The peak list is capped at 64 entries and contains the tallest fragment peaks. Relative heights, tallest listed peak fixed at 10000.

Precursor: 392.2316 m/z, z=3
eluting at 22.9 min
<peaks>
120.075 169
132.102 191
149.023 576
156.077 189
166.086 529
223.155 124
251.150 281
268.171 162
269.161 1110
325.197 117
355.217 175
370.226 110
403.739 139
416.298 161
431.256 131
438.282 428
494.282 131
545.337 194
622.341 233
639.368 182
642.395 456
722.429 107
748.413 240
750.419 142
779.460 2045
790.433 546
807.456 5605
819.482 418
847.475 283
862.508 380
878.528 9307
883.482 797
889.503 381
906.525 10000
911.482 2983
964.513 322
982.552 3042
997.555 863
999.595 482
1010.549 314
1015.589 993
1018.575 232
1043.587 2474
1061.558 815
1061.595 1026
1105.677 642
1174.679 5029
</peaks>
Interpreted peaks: 132.102 -> y1 +L; 269.161 -> y2 +H; 1018.575 -> y10; 639.368 -> b6; 807.456 -> b8 +PA; 906.525 -> b9 +V; 1043.587 -> b10 +H; 251.150 -> y2-H2O; 494.282 -> b4-NH3; 622.341 -> b6-NH3; 790.433 -> b8-NH3; 889.503 -> b9-NH3; 779.460 -> a8; 878.528 -> a9; 1015.589 -> a10; 1174.679 -> precursor
Assignment: RPRTAGPAVHL
Match confidence: 99%
Modifications: none; Elemental formula: C51H87N19O13; Calculated mass: 1173.6731 Da; Mass error: -0.1 ppm; Protein's organism: Homo sapiens; Measured neutral mass: 1173.673 Da; Order not shown by the fragments: P2-G6, P7-A8
Probable second peptide in the scan: APRIPPEKRI [z=3] - 325.197 -> b3; 416.298 -> y3; 438.282 -> b4; 545.337 -> y4; 642.395 -> y5; 1105.677 -> y9

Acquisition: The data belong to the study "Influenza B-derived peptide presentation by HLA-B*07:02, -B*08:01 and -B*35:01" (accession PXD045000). Origin (species): Homo sapiens. Protease: none. Note that the instrument was Q Exactive.